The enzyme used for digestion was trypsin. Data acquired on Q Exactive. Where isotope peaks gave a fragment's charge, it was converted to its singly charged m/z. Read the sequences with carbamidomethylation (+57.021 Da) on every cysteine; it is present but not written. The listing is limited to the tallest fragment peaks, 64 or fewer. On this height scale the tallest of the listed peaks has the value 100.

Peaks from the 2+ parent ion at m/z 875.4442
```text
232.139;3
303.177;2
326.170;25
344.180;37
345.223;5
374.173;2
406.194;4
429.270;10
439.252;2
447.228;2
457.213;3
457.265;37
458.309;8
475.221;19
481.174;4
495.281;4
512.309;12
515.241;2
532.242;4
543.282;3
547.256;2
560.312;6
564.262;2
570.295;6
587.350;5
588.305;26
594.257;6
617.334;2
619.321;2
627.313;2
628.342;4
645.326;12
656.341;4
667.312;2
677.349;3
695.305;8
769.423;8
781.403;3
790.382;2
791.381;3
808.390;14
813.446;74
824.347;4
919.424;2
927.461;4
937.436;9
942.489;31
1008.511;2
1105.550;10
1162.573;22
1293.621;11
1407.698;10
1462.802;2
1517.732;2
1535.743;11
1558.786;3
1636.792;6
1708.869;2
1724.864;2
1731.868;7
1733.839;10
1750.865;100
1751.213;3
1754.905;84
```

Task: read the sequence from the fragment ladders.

At charge 2+, a precursor m/z of 875.4442 gives a neutral mass of 1748.874 Da.

y ions: C-terminus first, starting mass water plus a proton (19.018):
y2 232.139: +213.121 = a gap (could be G + R, or N + V, in either order)
y3 345.223: +113.084 = L/I
y4 458.309: +113.086 = L/I
y5 587.350: +129.041 = E
y7 813.446: +226.096 = a gap (could be E + P, in either order)
y8 942.489: +129.043 = E
y9 1105.550: +163.061 = Y
y10 1162.573: +57.023 = G
y11 1293.621: +131.048 = M
y13 1535.743: +242.122 = a gap (could be E + L/I, or K + N, in either order)
y14 1636.792: +101.049 = T
Interval from the last y ion to the full peptide (MH+): 113.09 = L/I

Series: b; read from: N-terminus; start: a proton (1.007):
b? 344.180: +343.173 = residues left unassigned
b? 457.265: +113.085 = L/I
b? 588.305: +131.040 = M
b? 645.326: +57.021 = G
b? 808.390: +163.064 = Y
b? 937.436: +129.046 = E

The complement of y 1535.743 lies 129.03 from b 344.180: E

So far the sequence reads LTELMGYE{226.096}ELL{213.121}, with masses in place of the unread parts. Mass does not tell L from I, so L stands for either.

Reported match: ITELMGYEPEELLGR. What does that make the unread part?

226.096 Da is PE, whose residues add up to 226.095.
213.121 Da is GR, whose residues add up to 213.123.
Peptide mass: 1748.865 Da (calculated).

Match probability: 0.99
Assigned peaks: 232.14 (y_2); 326.17 (b_3-H2O); 344.18 (b_3); 345.22 (y_3); 374.17 (int. ELM); 429.27 (a_4); 439.25 (b_4-H2O); 457.27 (b_4); 458.31 (y_4); 475.22 (int. TELM); 481.17 (int. MGYE); 560.31 (a_5); 570.30 (b_5-H2O); 587.35 (y_5); 588.31 (b_5); 617.33 (a_6); 627.31 (b_6-H2O); 645.33 (b_6); 790.38 (b_7-H2O); 808.39 (b_7); 813.45 (y_7); 919.42 (b_8-H2O); 937.44 (b_8); 942.49 (y_8); 1105.55 (y_9); 1162.57 (y_10); 1293.62 (y_11); 1517.73 (y_13-H2O); 1535.74 (y_13); 1636.79 (y_14)